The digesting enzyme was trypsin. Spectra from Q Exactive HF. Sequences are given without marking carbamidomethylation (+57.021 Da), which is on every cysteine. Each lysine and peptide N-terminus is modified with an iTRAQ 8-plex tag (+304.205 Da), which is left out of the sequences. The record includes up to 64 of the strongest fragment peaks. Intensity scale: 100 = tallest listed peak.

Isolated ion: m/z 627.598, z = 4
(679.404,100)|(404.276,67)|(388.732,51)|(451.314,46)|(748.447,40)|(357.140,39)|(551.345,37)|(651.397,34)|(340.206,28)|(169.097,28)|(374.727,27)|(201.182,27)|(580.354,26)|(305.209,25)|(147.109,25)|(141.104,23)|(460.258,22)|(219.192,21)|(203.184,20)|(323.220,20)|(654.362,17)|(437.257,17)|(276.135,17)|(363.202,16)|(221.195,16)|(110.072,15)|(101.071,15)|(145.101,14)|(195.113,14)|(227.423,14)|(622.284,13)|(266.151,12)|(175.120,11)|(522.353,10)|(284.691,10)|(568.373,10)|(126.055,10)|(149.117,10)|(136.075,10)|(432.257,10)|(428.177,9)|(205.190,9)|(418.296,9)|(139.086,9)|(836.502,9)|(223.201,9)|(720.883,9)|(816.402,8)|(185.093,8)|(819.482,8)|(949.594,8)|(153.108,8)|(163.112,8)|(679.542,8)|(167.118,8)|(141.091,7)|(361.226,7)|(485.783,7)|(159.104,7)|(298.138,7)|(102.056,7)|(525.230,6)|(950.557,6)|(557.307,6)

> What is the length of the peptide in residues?
It contains 19 residues.

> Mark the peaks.
y_1 +K = 451.314; y_2 +E = 580.354; y_3 +A = 651.397; y_4 +P = 748.447; y_4 2+ = 374.727; y_5 +A = 819.482; y_12 2+ = 720.883; b_1 +V = 404.276; b_2 +F = 551.345; b_3 +Q = 679.404; PAE internal = 298.138; PSGD internal = 357.140; PPPA internal = 363.202; PSGDA internal = 428.177; PAPSGD internal = 525.230; PPPPPA internal = 557.307; imm Q = 101.071; imm E = 102.056; whole tag = 305.209

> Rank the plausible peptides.
VFQPPPPPPAPSGDAPAEK - near certain, 99%

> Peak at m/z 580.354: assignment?
The peak at m/z 580.354 is y_2: the last 2 residues (EK), charge 1+.